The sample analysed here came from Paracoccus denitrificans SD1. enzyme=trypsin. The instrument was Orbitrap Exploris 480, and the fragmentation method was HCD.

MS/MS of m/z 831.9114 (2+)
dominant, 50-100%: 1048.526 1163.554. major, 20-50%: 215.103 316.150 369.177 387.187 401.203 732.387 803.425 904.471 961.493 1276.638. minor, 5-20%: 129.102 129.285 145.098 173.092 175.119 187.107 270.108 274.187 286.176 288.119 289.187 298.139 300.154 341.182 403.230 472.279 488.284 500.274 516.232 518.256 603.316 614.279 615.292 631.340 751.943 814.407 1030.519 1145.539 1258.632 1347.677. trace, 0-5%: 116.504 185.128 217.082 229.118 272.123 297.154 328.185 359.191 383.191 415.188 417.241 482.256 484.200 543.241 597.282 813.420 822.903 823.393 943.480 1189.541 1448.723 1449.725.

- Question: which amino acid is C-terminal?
  R, arginine.

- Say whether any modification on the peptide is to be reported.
  No modifications to list.

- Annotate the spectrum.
  145.098 → TA-CO internal
173.092 → TA internal
175.119 → y(1)
185.128 → AL internal
187.107 → a(2)
215.103 → b(2)
217.082 → DT internal
229.118 → LD internal
270.108 → DTA-H2O internal
274.187 → y(2)
286.176 → TAL internal
288.119 → DTA internal
298.139 → b(3)-H2O
300.154 → ALD internal
316.150 → b(3)
359.191 → a(4)
369.177 → b(4)-H2O
387.187 → b(4)
401.203 → DTAL internal
403.230 → y(3)
472.279 → a(5)
482.256 → b(5)-H2O
500.274 → b(5)
518.256 → y(4)
597.282 → b(6)-H2O
615.292 → b(6)
631.340 → y(5)
732.387 → y(6)
803.425 → y(7)
822.903 → p-H2O++
823.393 → p-NH3++
904.471 → y(8)
943.480 → y(9)-H2O
961.493 → y(9)
1030.519 → y(10)-H2O
1048.526 → y(10)
1145.539 → y(11)-H2O
1163.554 → y(11)
1258.632 → y(12)-H2O
1276.638 → y(12)
1347.677 → y(13)
1448.723 → y(14)
1449.725 → y(14) M+1

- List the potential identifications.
  VDTALDSGTATLDEVR (0.99)

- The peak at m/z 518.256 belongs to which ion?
  Peak at m/z 518.256, assigned y(4): the last 4 residues (DEVR), charge 1+.